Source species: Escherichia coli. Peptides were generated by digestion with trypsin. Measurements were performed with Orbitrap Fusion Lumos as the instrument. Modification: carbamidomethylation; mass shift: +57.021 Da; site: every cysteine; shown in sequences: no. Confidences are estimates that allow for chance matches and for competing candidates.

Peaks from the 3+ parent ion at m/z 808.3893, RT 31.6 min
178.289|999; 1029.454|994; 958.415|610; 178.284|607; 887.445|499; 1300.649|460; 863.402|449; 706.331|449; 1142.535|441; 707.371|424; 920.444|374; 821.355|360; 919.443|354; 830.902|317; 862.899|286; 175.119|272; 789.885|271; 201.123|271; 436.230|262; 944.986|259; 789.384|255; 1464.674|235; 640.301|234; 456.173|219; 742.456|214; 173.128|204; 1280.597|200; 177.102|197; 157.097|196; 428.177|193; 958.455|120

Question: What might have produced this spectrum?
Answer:
  VGSDNLLM(ox)INAHIAHDCTVGNR (99%)

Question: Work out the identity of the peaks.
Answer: 175.119 y1 | 706.331 y6 | 821.355 y7 | 958.415 y8 | 1029.454 y9 | 1142.535 y10 | 640.301 y11++ | 1464.674 y13 | 789.384 y14++ | 862.899 y15++ | 919.443 y16++ | 157.097 b2 | 830.902 y15-CH4SO++ | 887.445 y16-CH4SO++ | 456.173 b5-NH3 | 173.128 internal TV-CO | 201.123 internal TV | 436.230 internal INAH | 789.885 y14++ 13C | 863.402 y15++ 13C

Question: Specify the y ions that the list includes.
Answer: y1, y6, y7, y8, y9, y10, y11, y13, y14, y15 and y16.

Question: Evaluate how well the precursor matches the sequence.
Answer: Referenced to the computed m/z of 808.3900, the error is -0.9 ppm.

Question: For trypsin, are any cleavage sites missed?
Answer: None.

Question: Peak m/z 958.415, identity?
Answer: At m/z 958.415: y8, corresponding to the last 8 residues (HDCTVGNR), charge 1+.